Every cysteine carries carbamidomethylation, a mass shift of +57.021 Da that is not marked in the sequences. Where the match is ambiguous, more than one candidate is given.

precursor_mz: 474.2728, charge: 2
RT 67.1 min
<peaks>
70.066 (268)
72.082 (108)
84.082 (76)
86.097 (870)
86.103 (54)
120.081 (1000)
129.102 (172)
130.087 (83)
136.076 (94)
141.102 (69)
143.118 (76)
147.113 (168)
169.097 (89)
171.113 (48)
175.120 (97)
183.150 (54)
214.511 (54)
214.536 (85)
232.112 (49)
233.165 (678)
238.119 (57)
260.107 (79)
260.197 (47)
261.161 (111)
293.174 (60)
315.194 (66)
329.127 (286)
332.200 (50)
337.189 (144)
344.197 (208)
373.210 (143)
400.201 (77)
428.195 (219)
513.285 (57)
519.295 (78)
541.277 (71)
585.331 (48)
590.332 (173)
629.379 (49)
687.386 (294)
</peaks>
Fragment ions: 120.081 -> imm. F, 86.097 -> imm. L/I, 233.165 -> a2, 687.386 -> y6, 329.127 -> int. PAC, 70.066 -> imm. P, 428.195 -> int. PACV, 344.197 -> y6^2+, 590.332 -> y5, 129.102 -> y1-H2O, 147.113 -> y1, 261.161 -> b2, 72.082 -> imm. V, 169.097 -> int. PA, 130.087 -> y1-NH3, 260.107 -> int. CV, 519.295 -> y4, 84.082 -> imm. K-NH3, 541.277 -> int. PACVL, 141.102 -> int. PA-CO, 232.112 -> int. CV-CO, 260.197 -> y2
Shortlist:
1. LFPACVLK: confident
Monoisotopic mass: 946.5310 Da; Mass error: +0.0 ppm; Matched intensity: 80%; Backbone bonds with an ion: 5 of 7; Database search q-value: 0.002; Measured neutral mass: 946.531 Da; Cleavage: one end was not made by the enzyme; Stretches of unproven order: L1-F2, C5-V6

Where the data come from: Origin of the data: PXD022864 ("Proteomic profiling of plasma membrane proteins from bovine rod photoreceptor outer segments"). Organisms in this study: Bos taurus and Mus musculus. Sample details: material: retina serial section; section number: 4. Peptides were generated by digestion with trypsin. Acquired on Q Exactive HF with HCD.